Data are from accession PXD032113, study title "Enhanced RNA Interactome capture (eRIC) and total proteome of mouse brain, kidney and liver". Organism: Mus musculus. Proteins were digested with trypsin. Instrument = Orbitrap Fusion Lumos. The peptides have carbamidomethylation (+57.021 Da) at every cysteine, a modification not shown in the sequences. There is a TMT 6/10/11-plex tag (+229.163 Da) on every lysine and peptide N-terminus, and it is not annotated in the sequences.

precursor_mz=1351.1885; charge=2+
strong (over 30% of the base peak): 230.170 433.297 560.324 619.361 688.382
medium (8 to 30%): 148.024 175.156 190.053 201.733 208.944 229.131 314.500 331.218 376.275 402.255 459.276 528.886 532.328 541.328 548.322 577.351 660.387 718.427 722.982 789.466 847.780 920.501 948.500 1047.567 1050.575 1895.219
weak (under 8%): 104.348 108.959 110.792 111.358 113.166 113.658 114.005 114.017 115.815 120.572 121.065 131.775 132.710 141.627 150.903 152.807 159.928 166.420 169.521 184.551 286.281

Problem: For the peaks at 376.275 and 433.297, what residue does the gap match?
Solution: Taking the difference yields 57.022, in agreement with glycine (G), residue mass 57.021.

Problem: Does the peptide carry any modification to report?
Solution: Yes, it carries deamidation on N20.

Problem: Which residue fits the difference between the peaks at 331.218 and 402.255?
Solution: The interval measures 71.037 and matches alanine (A), residue mass 71.037.

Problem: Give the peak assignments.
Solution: y1 376.275; y2 433.297; y3 548.322; y4 619.361; y5 718.427; y6 789.466; y8 1050.575; b1 331.218; b2 402.255; b3 459.276; b4 560.324; b5 688.382; b7 948.500; b8 1047.567; a4 532.328; a5 660.387; a7 920.501; cleaved tag 230.170

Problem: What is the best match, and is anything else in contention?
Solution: TAGTQPYVGTDTTENFAVAN[Deamidated]GK - confident, 99%

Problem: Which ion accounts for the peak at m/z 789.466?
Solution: The peak at m/z 789.466 is y6: the last 6 residues (AVANGK), charge 1+.